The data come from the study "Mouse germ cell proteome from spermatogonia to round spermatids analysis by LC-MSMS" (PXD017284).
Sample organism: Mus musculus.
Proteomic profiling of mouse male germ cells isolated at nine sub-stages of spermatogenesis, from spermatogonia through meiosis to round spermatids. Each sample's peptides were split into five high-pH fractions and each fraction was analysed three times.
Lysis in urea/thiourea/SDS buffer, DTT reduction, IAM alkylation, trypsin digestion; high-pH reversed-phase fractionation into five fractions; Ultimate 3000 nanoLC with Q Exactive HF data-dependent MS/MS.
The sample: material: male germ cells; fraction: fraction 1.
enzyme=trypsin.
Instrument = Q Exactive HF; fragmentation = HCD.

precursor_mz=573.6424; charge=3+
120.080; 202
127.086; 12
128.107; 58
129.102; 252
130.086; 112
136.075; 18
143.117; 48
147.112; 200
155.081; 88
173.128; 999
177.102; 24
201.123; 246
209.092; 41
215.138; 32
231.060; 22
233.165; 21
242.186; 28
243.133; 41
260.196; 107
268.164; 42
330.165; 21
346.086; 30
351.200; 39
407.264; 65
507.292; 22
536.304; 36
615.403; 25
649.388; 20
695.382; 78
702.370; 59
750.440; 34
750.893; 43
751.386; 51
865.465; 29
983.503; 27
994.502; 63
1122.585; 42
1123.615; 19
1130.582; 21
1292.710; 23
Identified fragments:
147.112 y1 +K
260.196 y2 +L
407.264 y3 +F
536.304 y4 +E
649.388 y5 +L
750.440 y6 +T
865.465 y7 +D
994.502 y8 +E
1292.710 y11 +GLK
695.382 y12^2 +P
201.123 b2 +SI
330.165 b3 +E
129.102 y1-18
130.086 y1-17
242.186 y2-18
750.893 y13-18^2
751.386 y13-17^2
173.128 a2
127.086 int PG-28
155.081 int PG
215.138 int TL
243.133 int IE
268.164 int PGL
120.080 immonium F
Possible peptides:
1) SIEPGLKEDTLEFLK	firm, 99%
Mods: none
Chemical formula: C78H127N17O26
Share of listed intensity explained: 85%
Protein: Condensin complex subunit 1 (Ncapd2, Q8K2Z4)
Position in protein: 72-86
Measured neutral mass: 1717.905 Da